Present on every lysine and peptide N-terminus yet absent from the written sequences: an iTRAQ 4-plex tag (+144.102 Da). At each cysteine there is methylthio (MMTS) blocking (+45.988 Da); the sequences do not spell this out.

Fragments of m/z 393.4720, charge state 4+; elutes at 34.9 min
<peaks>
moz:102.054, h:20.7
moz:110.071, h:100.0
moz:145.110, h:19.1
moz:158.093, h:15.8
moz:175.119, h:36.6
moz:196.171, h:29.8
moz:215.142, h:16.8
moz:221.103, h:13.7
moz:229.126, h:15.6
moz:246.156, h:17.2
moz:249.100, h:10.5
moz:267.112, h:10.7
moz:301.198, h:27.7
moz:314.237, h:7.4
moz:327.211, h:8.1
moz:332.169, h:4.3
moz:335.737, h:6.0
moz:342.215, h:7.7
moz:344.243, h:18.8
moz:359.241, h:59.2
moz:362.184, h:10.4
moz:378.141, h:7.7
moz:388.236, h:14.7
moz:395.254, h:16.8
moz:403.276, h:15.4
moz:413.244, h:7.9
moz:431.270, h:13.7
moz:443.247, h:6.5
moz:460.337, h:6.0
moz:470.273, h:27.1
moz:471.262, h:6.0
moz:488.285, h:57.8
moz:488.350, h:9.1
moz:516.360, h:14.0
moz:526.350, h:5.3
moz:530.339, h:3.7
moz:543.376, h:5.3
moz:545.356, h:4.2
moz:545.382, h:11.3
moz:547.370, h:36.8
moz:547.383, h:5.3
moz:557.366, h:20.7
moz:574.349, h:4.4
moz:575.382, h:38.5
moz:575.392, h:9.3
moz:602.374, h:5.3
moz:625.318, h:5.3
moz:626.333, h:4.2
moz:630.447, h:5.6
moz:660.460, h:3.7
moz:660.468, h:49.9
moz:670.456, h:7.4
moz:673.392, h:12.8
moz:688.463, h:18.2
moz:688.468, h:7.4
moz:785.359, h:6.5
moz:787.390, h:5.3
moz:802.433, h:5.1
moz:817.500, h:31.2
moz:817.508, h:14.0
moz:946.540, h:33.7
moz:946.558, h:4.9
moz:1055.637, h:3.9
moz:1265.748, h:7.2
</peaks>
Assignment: AKSIEEHELAR (99%)
Elemental formula: C62[13C]6H115N19[15N]2O21 | Theoretical neutral mass: 1569.8718 Da | Error: -8.2 ppm | Matched intensity: 58% | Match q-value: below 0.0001
Labelled peaks:
ion	m/z
y1	175.119
y2	246.156
y3	359.241
y4	488.285
b2	488.350
b3	575.382
b4	688.463
b5	817.500
b6	946.540
y1-NH3	158.093
y2-NH3	229.126
y3-NH3	342.215
y4-H2O	470.273
y4-NH3	471.262
b3-H2O	557.366
b4-H2O	670.456
a3	547.383
a4	660.468
imm. E	102.054
imm. H	110.071
cleaved tag	145.110

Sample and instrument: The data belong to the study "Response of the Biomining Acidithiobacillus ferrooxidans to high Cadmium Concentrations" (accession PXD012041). The analysed material came from Acidithiobacillus ferrooxidans ATCC 53993. Sample conditions: strain: ATCC 53993; material: cells; itraq mix: control (114), adapted to 100 mM CdSO4 (115), 60 min shock in 75 mM CdSO4 (116). Proteolysis was carried out with trypsin. For these measurements the instrument was TripleTOF 5600.